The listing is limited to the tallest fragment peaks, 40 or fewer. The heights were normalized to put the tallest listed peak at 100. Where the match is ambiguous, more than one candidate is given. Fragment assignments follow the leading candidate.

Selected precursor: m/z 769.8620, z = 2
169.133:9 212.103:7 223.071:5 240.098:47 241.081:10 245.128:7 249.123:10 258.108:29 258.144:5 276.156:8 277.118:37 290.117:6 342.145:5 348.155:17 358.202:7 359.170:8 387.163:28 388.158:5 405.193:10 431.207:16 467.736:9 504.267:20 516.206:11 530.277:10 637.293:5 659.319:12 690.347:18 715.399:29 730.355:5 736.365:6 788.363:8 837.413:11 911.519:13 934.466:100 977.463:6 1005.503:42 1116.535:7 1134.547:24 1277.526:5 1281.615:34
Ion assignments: 240.098 [b2-H2O] | 241.081 [b2-NH3] | 245.128 [int. PF] | 249.123 [int. FE-CO] | 258.108 [b2] | 258.144 [y2-H2O] | 276.156 [y2] | 277.118 [int. FE] | 348.155 [int. FEA] | 387.163 [b3-H2O] | 405.193 [y3] | 431.207 [int. PFW] | 467.736 [y7^2+] | 504.267 [y4] | 516.206 [b4-H2O] | 530.277 [int. PFWV] | 659.319 [int. PFWVE] | 690.347 [y5] | 788.363 [int. PFWVEE] | 837.413 [y6] | 934.466 [y7] | 1005.503 [y8] | 1281.615 [y10]
Best candidate: EQFEAPFWVEEK
How sure: almost certain
Formula: C73H99N15O22 | Calculated monoisotopic mass: 1537.7089 Da | Precursor mass error: +0.3 ppm | Bond coverage: 8 of 11 | Protein: RNA ligase (aq_1106, O67191) | Protein positions: 66-77 | Organism: Aquifex aeolicus

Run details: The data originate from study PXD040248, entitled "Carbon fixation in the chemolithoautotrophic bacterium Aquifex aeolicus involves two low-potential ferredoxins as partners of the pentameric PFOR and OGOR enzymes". organism=Aquifex aeolicus. The sample: strain: VF5; material: cells; medium: SME mineral medium with thiosulfate under H2/CO2; time: late exponential phase; extract: total protein extract (5% SDS), S-Trap digestion. Digest: trypsin. MS2 spectra: HCD, acquired on Q Exactive.